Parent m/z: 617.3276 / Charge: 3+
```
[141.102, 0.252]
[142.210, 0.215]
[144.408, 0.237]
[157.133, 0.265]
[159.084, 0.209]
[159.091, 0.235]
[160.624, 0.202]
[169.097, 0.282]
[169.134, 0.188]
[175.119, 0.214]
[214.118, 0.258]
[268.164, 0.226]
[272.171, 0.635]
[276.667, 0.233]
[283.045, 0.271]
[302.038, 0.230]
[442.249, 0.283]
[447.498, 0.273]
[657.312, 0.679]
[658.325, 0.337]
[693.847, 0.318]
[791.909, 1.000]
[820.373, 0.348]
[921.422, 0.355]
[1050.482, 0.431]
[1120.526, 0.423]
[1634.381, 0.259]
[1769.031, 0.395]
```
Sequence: APVPVAPTRPNTSMAANR
Confidence: fairly confident, 90%
Modifications: none
Backbone bonds with an ion: 5 of 17
Precursor neutral mass: 1848.961 Da
Annotated peaks: 141.102 -> a2; 169.097 -> b2; 175.119 -> y1; 268.164 -> b3; 658.325 -> y12 2+; 693.847 -> y13 2+; 791.909 -> y15 2+

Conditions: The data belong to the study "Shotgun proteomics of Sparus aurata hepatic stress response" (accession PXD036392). Species of origin: Sparus aurata. The peptides result from digestion with trypsin. Data acquired on Q Exactive.